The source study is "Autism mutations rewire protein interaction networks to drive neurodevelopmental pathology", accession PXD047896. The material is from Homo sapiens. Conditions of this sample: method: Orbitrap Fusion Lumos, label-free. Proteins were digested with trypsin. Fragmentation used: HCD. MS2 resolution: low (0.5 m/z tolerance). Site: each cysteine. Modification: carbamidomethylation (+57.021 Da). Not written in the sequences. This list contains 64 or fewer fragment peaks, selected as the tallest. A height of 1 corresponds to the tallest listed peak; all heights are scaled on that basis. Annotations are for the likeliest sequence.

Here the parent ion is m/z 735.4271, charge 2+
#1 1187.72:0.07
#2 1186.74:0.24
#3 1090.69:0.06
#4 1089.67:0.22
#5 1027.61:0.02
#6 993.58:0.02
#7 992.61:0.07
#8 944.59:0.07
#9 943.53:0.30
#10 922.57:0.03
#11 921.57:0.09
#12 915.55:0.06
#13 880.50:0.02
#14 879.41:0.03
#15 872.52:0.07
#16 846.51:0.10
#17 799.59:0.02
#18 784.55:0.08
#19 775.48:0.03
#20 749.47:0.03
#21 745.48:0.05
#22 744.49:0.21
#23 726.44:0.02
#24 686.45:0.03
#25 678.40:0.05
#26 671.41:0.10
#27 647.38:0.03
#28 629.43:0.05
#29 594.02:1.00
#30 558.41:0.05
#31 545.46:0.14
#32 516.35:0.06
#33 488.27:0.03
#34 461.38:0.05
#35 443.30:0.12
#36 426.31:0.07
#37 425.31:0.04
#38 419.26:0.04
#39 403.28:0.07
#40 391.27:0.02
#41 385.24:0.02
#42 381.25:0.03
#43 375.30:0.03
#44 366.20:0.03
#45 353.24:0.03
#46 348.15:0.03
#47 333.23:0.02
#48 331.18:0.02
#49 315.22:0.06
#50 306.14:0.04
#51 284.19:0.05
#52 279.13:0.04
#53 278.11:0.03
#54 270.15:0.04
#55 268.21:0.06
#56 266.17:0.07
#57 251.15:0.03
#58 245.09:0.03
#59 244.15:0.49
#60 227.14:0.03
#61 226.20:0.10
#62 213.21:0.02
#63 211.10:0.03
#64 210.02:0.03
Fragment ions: y2 +PK 244.15; y3 +A 315.22; y4 +Q 443.30; y5 +D 558.41; y6 +L 671.41; y7 +I 784.55; y8 +H 921.57; y9 +A 992.61; y10 +P 1089.67; y10++ 545.46; y11 +P 1186.74; y11++ 594.02; b3 +LGI 284.19; b4 +P 381.25; b7 +PAH 686.45; b8 +I 799.59; b10 +LD 1027.61; y2-H2O 226.20; y4-H2O 425.31; y4-NH3 426.31; b3-H2O 266.17; a4 353.24; parent-H2O++ 726.44; y8 iso1 922.57; y9 iso1 993.58; y10 iso1 1090.69; y11 iso1 1187.72
Best candidate: LGIPPAHILDQAPK, probability 99%
Formula: C68H112N18O18 | Calculated mass: 1468.8402 Da | Matched intensity: 63% | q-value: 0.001 | Species: Homo sapiens